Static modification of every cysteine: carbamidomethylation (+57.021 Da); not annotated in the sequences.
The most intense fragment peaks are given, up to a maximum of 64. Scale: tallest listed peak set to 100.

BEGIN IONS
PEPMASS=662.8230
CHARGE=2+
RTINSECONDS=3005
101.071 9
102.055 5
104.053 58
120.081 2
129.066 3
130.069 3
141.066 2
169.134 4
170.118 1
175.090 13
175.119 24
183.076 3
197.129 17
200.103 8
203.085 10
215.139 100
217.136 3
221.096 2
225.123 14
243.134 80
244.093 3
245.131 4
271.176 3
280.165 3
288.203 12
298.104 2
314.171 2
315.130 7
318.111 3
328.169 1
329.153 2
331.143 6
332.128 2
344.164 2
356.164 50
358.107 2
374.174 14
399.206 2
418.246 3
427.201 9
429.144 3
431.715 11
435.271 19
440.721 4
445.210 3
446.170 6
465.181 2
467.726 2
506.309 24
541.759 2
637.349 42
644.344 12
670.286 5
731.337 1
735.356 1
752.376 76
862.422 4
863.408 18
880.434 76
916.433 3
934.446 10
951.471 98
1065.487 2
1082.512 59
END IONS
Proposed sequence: ELMAQDMAFIR (prob. 99%)
Precursor mass error: -0.1 ppm
Explained intensity: 93%
Backbone bonds with an ion: 9 of 10
Organism: Synechocystis sp.
Peak assignments: 175.119 = y1 | 288.203 = y2 | 435.271 = y3 | 506.309 = y4 | 637.349 = y5 | 752.376 = y6 | 880.434 = y7 | 440.721 = y7++ | 951.471 = y8 | 1082.512 = y9 | 541.759 = y9++ | 243.134 = b2 | 374.174 = b3 | 445.210 = b4 | 271.176 = y2-NH3 | 418.246 = y3-NH3 | 735.356 = y6-NH3 | 862.422 = y7-H2O | 863.408 = y7-NH3 | 431.715 = y7-H2O++ | 934.446 = y8-NH3 | 467.726 = y8-NH3++ | 1065.487 = y9-NH3 | 225.123 = b2-H2O | 356.164 = b3-H2O | 427.201 = b4-H2O | 670.286 = b6-H2O | 102.055 = a1 | 215.139 = a2 | 175.090 = MA-CO internal | 200.103 = AQ internal | 203.085 = MA internal | 217.136 = LM-CO internal | 244.093 = QD internal | 245.131 = LM internal | 315.130 = AQD internal | 318.111 = DMA internal | 331.143 = MAQ internal | 446.170 = MAQD internal | 465.181 = DMAF internal | 101.071 = imm. Q | 104.053 = imm. M | 120.081 = imm. F

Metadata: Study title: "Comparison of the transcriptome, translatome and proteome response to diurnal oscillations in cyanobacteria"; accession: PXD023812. The biological material was derived from Synechocystis sp. PCC 6803 substr. GT-I. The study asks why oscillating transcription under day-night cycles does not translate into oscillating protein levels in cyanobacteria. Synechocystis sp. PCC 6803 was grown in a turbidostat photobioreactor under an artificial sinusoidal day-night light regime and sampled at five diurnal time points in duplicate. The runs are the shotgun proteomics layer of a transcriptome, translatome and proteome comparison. The sample: strain: PCC 6803 substrain GT-I; material: cells; medium: BG-11; setting: turbidostat photobioreactor, artificial day-night light regime, 7% CO2. Proteolytic enzyme: trypsin. How were the spectra acquired? On Q Exactive HF, using HCD.